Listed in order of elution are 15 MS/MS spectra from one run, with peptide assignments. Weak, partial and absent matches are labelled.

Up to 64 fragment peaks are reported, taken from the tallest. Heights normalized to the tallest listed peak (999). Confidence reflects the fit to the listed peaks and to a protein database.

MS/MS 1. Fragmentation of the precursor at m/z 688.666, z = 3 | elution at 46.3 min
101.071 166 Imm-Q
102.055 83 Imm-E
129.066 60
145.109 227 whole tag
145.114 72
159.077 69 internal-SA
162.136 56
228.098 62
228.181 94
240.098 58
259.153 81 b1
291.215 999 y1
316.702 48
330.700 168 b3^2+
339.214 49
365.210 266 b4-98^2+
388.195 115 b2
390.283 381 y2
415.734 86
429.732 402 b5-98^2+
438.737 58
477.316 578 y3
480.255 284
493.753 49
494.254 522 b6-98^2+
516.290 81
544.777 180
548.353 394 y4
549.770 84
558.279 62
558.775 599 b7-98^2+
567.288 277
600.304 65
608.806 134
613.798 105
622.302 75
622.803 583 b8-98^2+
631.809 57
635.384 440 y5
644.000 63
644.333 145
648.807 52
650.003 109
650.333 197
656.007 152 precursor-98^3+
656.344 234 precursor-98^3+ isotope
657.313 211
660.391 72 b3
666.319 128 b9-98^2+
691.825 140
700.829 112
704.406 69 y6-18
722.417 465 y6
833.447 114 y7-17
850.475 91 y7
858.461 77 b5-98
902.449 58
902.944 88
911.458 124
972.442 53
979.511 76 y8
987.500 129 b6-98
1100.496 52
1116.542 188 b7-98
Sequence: (+144.10)-NEK(+144.10)S(+79.97)EEEQSSASVK(+144.10)
Confidence in the match: 0.99
Runners-up: none close
Mods: an iTRAQ 4-plex tag on the N-terminus, an iTRAQ 4-plex tag on K3, phosphorylation on S4 and an iTRAQ 4-plex tag on K14
Chemical formula: C73[13C]9H139N21[15N]3O35P
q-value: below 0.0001
Organism: Mus musculus

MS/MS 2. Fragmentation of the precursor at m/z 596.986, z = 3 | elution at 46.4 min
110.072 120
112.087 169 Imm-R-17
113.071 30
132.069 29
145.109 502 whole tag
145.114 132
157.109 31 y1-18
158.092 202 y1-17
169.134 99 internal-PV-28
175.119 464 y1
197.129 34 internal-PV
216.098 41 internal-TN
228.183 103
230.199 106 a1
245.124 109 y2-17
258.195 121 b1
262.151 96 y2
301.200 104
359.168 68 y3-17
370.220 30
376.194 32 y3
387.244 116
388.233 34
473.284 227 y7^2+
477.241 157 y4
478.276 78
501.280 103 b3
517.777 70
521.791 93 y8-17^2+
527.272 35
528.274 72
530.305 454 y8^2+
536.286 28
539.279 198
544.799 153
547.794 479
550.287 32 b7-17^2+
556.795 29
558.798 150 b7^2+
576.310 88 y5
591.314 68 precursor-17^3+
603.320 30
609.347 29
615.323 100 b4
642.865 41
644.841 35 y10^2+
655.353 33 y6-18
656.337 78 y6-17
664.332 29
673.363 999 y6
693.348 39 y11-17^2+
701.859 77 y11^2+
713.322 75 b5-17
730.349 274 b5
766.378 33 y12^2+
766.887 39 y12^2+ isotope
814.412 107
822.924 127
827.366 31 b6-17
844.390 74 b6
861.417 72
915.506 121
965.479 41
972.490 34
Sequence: (+144.10)-LENNDNK(+144.10)PVTNSR
Confidence in the match: 0.99
Runners-up: none close
Mods: an iTRAQ 4-plex tag on the N-terminus and an iTRAQ 4-plex tag on K7
Chemical formula: C68[13C]6H125N23[15N]2O26
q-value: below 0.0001

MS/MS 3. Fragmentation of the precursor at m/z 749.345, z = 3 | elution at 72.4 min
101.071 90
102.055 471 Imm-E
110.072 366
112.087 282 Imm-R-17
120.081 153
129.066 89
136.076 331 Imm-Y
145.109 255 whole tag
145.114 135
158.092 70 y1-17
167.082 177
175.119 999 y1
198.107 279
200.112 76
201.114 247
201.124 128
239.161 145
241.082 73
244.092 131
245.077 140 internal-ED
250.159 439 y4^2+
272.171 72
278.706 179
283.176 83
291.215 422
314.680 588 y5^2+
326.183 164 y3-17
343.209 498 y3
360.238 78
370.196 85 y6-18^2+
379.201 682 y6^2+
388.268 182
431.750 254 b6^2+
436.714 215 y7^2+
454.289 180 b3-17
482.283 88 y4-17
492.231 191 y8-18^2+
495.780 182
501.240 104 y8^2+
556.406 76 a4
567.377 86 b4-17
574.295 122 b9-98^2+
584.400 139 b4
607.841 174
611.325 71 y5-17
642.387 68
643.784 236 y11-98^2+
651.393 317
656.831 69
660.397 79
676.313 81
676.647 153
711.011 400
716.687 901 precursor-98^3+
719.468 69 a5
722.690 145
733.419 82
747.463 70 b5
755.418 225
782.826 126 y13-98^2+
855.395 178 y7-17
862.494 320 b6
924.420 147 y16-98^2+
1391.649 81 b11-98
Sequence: (+144.10)-RGLLYDS(+79.97)SEEDEERPAR
Confidence in the match: 0.70
Runners-up: (+144.10)-RGLLYDSS(+79.97)EEDEERPAR (prob. 0.30)
Positional isomers that this scan does not fully resolve.
Organism: Mus musculus

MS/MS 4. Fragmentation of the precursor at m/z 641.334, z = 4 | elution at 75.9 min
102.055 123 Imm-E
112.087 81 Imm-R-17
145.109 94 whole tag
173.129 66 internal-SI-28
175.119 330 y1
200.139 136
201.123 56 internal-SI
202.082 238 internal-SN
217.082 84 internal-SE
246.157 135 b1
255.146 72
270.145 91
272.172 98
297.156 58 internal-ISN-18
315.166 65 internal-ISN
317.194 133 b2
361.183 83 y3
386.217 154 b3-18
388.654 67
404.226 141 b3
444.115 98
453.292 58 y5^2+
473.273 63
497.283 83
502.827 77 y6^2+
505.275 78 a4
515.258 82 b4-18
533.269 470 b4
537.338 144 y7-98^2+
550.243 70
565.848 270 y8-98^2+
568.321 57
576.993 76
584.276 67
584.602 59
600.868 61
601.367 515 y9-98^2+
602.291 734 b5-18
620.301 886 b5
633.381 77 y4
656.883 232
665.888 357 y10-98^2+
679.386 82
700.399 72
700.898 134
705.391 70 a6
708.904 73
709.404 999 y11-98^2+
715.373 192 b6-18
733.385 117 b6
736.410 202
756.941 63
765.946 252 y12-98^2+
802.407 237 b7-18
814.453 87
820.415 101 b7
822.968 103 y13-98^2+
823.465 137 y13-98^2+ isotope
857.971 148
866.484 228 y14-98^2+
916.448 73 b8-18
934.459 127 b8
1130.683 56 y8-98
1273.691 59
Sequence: (+144.10)-TASESISNLSEAGS(+79.97)VK(+144.10)K(+144.10)GER
Confidence in the match: 0.99
Runners-up: none close
Mods: an iTRAQ 4-plex tag on the N-terminus, phosphorylation on S14, an iTRAQ 4-plex tag on K16 and an iTRAQ 4-plex tag on K17
Chemical formula: C95[13C]9H181N29[15N]3O40P
Organism: Mus musculus

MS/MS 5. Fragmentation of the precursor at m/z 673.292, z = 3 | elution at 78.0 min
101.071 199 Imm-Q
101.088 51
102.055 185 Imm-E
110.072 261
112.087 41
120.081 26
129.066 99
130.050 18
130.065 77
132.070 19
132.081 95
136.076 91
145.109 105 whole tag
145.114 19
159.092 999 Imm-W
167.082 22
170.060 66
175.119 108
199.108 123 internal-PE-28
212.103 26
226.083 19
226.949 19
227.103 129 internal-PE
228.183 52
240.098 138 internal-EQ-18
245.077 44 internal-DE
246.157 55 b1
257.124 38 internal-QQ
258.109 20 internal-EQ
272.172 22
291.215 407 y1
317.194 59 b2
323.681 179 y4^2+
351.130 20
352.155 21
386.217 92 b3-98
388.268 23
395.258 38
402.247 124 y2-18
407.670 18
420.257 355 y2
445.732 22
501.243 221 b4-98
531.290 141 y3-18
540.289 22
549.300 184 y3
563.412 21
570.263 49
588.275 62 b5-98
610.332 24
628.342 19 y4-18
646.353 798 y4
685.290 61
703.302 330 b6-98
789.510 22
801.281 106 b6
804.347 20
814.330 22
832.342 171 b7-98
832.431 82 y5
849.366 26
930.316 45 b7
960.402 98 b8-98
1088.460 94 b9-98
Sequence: (+144.10)-TAS(+79.97)DSDEQQWPEEK(+144.10)
Confidence in the match: 0.90
Runners-up: (+144.10)-TASDS(+79.97)DEQQWPEEK(+144.10) (prob. 0.10)
Positional isomers that this scan does not fully resolve.
Mods: an iTRAQ 4-plex tag on the N-terminus, phosphorylation on S3 and an iTRAQ 4-plex tag on K14
Chemical formula: C76[13C]6H125N20[15N]2O35P
Organism: Mus musculus

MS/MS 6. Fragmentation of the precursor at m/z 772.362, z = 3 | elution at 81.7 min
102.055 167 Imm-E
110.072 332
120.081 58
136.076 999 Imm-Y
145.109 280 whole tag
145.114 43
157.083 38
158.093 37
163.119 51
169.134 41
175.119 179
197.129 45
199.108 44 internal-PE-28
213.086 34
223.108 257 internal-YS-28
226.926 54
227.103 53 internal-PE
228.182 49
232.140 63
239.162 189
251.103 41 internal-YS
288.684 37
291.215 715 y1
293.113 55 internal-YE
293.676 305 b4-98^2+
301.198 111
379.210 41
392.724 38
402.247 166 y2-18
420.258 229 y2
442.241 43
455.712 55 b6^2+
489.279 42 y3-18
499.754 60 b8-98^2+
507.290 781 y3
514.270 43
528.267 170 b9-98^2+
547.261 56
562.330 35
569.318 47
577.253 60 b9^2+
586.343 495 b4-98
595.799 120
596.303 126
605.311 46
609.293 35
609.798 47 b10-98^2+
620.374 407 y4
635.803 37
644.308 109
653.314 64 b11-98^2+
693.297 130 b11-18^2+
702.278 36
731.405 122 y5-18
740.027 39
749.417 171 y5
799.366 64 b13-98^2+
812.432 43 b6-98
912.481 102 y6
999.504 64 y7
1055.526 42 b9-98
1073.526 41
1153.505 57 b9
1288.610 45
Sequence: (+144.10)-TTRT(+79.97)PEEGGYSYEISEK(+144.10)
Confidence in the match: 0.85
Runners-up: (+144.10)-T(+79.97)TRTPEEGGYSYEISEK(+144.10) (prob. 0.10); (+144.10)-TT(+79.97)RTPEEGGYSYEISEK(+144.10) (prob. 0.05)
Positional isomers that this scan does not fully resolve.
Mods: an iTRAQ 4-plex tag on the N-terminus, phosphorylation on T4 and an iTRAQ 4-plex tag on K17
Chemical formula: C91[13C]6H152N23[15N]2O38P
Organism: Mus musculus

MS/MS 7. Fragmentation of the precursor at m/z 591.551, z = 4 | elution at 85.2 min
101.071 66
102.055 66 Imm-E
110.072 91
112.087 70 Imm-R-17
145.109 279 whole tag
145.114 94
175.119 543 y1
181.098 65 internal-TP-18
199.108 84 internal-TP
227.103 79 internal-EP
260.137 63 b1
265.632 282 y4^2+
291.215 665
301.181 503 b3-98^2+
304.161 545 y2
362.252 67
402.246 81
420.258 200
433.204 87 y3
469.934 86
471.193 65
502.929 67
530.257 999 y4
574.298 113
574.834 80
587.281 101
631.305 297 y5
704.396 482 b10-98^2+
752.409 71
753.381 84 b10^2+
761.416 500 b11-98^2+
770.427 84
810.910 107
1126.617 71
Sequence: (+144.10)-DK(+144.10)S(+79.97)PVREPIDNLTPEER
Confidence in the match: 0.99
Runners-up: none close
Mods: an iTRAQ 4-plex tag on the N-terminus, an iTRAQ 4-plex tag on K2 and phosphorylation on S3
Chemical formula: C92[13C]6H164N27[15N]2O36P
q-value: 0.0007
Organism: Mus musculus

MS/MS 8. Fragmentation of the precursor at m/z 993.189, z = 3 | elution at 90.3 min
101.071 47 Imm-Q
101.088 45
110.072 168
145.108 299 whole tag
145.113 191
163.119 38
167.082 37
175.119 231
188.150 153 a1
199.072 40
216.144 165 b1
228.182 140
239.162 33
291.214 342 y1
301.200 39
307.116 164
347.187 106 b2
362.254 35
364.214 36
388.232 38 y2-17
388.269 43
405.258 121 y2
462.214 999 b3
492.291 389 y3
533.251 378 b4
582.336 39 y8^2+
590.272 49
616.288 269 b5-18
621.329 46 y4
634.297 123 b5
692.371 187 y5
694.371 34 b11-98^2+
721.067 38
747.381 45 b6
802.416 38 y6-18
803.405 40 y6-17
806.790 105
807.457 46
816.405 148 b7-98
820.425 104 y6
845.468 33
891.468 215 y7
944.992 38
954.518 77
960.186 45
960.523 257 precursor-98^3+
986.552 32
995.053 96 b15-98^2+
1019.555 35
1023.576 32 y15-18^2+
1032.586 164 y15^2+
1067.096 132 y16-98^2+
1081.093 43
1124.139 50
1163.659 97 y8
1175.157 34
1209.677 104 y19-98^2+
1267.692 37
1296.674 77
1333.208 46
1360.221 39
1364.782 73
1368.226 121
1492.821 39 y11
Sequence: (+144.10)-AMDATLS(+79.97)PTK(+144.10)TETVK(+144.10)AQAESNK(+144.10)
Confidence in the match: 0.98
Runners-up: none close
Mods: an iTRAQ 4-plex tag on the N-terminus, phosphorylation on S7, an iTRAQ 4-plex tag on K10, an iTRAQ 4-plex tag on K15 and an iTRAQ 4-plex tag on K22
Chemical formula: C112[13C]12H214N31[15N]4O44PS
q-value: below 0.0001
Organism: Mus musculus

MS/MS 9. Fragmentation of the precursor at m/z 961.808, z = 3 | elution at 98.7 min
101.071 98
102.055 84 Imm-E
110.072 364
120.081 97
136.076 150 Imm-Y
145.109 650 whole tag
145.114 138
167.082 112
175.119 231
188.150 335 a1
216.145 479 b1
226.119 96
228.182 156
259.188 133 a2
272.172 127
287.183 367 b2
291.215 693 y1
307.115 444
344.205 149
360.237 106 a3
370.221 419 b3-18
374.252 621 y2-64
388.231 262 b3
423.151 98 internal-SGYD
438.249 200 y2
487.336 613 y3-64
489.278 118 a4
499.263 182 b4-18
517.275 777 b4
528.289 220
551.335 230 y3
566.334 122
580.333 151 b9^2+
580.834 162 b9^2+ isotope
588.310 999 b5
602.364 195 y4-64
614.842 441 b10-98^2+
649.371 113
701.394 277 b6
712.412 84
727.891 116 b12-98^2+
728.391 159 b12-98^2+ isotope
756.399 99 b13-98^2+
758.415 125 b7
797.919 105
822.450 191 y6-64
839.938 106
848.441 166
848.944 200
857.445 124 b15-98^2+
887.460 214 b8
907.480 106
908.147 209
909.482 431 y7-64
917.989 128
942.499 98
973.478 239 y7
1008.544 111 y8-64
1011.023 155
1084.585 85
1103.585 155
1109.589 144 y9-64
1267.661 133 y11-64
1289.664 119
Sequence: (+144.10)-AATEALGEK(+144.10)S(+79.97)PEGTTVSGYDIM(+15.99)K(+144.10)
Confidence in the match: 0.99
Runners-up: none close
Mods: an iTRAQ 4-plex tag on the N-terminus, an iTRAQ 4-plex tag on K9, phosphorylation on S10, oxidation on M22 and an iTRAQ 4-plex tag on K23
Chemical formula: C112[13C]9H200N28[15N]3O45PS
Organism: Mus musculus

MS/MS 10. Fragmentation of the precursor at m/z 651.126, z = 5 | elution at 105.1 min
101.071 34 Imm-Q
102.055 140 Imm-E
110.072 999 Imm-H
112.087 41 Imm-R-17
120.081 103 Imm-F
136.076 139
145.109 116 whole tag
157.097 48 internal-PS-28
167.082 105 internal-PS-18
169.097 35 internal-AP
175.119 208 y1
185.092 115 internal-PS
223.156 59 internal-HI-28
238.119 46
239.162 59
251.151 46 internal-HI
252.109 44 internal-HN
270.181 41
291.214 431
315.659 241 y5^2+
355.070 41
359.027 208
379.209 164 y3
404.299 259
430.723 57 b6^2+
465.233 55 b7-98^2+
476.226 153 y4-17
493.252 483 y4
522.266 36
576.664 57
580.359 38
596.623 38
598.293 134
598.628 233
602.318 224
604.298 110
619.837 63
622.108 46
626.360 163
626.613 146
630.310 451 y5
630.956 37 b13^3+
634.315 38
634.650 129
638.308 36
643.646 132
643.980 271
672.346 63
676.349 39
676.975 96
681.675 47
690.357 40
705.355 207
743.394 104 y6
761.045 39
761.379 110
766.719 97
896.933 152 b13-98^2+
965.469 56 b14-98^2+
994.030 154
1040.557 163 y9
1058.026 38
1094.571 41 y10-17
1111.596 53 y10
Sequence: (+144.10)-NTSRQES(+79.97)FEAEK(+144.10)DHIAPSLLHNGFR
Confidence in the match: 0.75
Runners-up: (+144.10)-NTS(+79.97)RQESFEAEK(+144.10)DHIAPSLLHNGFR (prob. 0.10); (+144.10)-NT(+79.97)SRQESFEAEK(+144.10)DHIAPSLLHNGFR (prob. 0.05)
Positional isomers that this scan does not fully resolve.

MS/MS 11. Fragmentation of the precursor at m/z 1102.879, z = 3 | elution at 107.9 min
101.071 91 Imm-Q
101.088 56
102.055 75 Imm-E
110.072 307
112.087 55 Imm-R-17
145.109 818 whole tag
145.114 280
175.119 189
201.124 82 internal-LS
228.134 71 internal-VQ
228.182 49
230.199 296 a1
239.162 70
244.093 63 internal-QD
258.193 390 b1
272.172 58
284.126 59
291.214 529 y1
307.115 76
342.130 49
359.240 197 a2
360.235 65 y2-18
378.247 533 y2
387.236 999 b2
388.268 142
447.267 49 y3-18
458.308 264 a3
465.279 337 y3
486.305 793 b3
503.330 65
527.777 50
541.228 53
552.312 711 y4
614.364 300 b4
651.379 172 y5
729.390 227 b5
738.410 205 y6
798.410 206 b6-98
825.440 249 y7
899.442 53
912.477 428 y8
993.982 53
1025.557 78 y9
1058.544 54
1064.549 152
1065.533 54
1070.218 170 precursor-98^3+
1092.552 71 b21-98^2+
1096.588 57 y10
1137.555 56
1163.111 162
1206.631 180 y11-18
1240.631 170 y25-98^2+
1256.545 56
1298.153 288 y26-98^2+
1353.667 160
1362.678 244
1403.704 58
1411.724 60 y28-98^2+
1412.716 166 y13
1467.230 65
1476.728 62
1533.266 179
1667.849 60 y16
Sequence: (+144.10)-IEVQDS(+79.97)SGGTTALRPSASTQALSSSVSSSK(+144.10)
Confidence in the match: 0.60
Runners-up: (+144.10)-IEVQDSS(+79.97)GGTTALRPSASTQALSSSVSSSK(+144.10) (prob. 0.30); (+144.10)-IEVQDSSGGT(+79.97)TALRPSASTQALSSSVSSSK(+144.10) (prob. 0.05)
Positional isomers that this scan does not fully resolve.
Organism: Mus musculus

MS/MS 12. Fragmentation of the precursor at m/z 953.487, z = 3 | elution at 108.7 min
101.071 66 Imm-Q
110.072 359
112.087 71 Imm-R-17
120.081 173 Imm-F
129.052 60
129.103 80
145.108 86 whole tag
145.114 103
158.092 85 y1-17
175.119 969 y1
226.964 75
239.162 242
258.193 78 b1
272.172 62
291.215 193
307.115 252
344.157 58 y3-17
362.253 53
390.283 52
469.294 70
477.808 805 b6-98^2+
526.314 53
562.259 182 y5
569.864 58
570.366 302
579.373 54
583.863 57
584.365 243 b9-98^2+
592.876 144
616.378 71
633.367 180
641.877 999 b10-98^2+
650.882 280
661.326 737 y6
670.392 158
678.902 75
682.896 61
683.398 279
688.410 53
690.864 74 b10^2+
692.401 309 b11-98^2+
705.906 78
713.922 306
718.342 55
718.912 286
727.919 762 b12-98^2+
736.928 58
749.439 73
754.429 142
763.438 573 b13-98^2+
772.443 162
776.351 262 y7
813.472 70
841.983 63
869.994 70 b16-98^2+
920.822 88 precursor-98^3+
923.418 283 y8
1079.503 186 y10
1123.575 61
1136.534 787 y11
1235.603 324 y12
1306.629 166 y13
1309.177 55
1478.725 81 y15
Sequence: (+144.10)-LQK(+144.10)RGT(+79.97)GGVDTAAVGGVFDVSNADR
Confidence in the match: 0.99
Runners-up: none close
Mods: an iTRAQ 4-plex tag on the N-terminus, an iTRAQ 4-plex tag on K3 and phosphorylation on T6
Chemical formula: C112[13C]6H197N36[15N]2O42P
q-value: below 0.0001
Organism: Mus musculus

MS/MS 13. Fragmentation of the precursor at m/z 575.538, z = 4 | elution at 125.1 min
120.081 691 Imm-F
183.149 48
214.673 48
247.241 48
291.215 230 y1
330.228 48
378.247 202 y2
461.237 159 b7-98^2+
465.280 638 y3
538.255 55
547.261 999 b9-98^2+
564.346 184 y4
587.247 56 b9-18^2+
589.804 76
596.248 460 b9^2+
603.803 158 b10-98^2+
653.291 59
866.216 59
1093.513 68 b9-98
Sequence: (+144.10)-ARHDS(+79.97)LDGDILGNFVSSK(+144.10)
Confidence in the match: 0.90
Runners-up: none close
Mods: an iTRAQ 4-plex tag on the N-terminus, phosphorylation on S5 and an iTRAQ 4-plex tag on K18
Chemical formula: C90[13C]6H156N27[15N]2O34P
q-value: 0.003
Organism: Mus musculus

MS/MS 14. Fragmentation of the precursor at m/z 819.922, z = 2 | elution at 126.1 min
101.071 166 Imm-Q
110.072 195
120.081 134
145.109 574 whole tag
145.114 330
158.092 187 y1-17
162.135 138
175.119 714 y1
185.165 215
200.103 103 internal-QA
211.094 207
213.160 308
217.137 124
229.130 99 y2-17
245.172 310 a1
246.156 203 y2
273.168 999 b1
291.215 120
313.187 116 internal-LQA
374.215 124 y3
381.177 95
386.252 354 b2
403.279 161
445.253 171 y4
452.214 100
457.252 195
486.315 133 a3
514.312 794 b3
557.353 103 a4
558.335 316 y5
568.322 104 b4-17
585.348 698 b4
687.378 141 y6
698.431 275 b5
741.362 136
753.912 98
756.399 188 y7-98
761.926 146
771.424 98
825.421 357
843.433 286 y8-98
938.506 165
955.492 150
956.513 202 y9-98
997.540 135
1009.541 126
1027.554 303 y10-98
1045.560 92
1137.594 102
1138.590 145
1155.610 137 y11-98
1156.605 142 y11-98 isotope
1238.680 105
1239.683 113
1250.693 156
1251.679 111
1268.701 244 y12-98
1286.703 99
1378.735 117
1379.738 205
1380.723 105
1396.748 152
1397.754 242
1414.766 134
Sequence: (+144.10)-QLQALSS(+79.97)ELAQAR
Confidence in the match: 0.95
Runners-up: none close
Mods: an iTRAQ 4-plex tag on the N-terminus and phosphorylation on S7
Chemical formula: C63[13C]3H116N20[15N]O25P
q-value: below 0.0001
Organism: Mus musculus

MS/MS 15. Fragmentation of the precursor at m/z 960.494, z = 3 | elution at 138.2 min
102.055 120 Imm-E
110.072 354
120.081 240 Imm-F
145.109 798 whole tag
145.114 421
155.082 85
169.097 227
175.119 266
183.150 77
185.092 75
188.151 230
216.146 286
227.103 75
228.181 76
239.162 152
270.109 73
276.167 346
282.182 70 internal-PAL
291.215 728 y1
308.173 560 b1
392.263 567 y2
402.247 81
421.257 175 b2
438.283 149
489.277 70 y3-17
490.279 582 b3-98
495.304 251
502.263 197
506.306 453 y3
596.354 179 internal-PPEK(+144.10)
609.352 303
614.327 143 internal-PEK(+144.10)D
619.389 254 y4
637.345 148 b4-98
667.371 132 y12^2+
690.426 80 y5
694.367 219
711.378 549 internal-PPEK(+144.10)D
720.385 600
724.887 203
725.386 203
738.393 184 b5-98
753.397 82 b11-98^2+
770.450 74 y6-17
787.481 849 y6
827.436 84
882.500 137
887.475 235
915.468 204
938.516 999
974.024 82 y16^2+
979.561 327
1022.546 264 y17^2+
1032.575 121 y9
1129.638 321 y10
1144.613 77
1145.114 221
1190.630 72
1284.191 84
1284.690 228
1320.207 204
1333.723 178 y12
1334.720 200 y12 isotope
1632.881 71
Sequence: (+144.10)-YLS(+79.97)FTPPEK(+144.10)DGFPSGTPALNTK(+144.10)
Confidence in the match: 0.75
Runners-up: (+144.10)-YLSFT(+79.97)PPEK(+144.10)DGFPSGTPALNTK(+144.10) (prob. 0.20)
Positional isomers that this scan does not fully resolve.
Organism: Mus musculus

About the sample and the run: Species of origin: Mus musculus. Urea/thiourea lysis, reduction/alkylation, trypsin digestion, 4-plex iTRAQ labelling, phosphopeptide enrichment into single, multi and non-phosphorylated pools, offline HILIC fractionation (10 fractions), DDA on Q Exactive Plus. Experimental condition: material: primary astrocytes; extract: singly phosphorylated peptides; fraction: 2. Proteolysis was carried out with trypsin.